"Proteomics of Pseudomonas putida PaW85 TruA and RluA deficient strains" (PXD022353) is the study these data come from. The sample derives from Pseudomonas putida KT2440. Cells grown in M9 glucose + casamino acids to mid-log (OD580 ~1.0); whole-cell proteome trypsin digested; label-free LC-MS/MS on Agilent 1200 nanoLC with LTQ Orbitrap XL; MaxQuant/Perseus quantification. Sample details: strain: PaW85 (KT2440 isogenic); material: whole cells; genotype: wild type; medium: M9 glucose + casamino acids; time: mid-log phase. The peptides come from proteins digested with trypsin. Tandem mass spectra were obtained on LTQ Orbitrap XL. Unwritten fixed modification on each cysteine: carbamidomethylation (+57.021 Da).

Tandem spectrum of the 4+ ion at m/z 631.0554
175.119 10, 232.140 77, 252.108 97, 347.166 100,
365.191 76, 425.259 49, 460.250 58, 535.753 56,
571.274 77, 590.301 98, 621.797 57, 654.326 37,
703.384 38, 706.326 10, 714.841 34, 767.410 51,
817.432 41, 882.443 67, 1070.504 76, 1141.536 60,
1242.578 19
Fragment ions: y1 at 175.119; y3 at 425.259; y5 at 654.326; y6 at 767.410; y7 at 882.443; y9 at 1070.504; y9 2+ at 535.753; y10 at 1141.536; y10 2+ at 571.274; y11 at 1242.578; y11 2+ at 621.797; y12 2+ at 714.841; b3 at 252.108; b4 at 365.191; b7 at 590.301; b8 at 703.384; b9 at 817.432; y12-NH3 2+ at 706.326
Assignment: GGHIPGAINFEWTAGMDLNDHLR
Chance of being right: 99%
Not ruled out: nothing close
Precursor error: -1.7 ppm
Intensity explained: 80%
Bonds covered: 14 of 22
Taxon: Pseudomonas putida
Stretches of unproven order: G1-H3, P5-A7, F10-E11, G15-M16, N19-D20, H21-L22